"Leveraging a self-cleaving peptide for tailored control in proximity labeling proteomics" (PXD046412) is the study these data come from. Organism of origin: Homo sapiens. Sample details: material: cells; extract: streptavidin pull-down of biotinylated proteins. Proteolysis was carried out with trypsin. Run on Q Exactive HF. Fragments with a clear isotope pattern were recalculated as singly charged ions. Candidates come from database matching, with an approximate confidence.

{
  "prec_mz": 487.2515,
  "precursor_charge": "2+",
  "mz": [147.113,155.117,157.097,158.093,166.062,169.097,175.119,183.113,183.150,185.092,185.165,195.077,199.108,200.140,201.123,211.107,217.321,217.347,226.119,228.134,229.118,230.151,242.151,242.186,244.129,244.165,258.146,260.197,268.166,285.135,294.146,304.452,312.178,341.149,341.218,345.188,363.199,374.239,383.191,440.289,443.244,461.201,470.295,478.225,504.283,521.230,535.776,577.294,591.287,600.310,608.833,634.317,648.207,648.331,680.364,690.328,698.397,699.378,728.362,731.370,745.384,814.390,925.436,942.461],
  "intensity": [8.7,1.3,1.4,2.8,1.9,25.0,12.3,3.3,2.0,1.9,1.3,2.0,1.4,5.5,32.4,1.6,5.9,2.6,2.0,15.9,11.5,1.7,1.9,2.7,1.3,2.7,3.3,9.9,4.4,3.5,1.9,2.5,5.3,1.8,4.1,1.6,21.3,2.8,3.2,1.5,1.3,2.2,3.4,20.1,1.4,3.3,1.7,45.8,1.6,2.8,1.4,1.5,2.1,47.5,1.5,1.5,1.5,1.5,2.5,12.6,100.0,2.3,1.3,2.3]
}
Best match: VEPAVDTSR
Match confidence: 0.99
Alternative assignments: none
Modifications: none; Chemical formula: C40H68N12O16; Explained intensity: 69%; Backbone bonds with an ion: 6 of 8; Species: Homo sapiens; Residues whose order the peaks leave open: V1-E2, T7-S8
Peak labels:
  158.093 y1-NH3
  169.097 int. PA
  175.119 y1
  201.123 a2
  211.107 b2-H2O
  229.118 b2
  268.166 int. PAV
  345.188 y3-H2O
  363.199 y3
  383.191 int. PAVD
  461.201 y4-NH3
  478.225 y4
  577.294 y5
  648.331 y6
  728.362 y7-NH3
  745.384 y7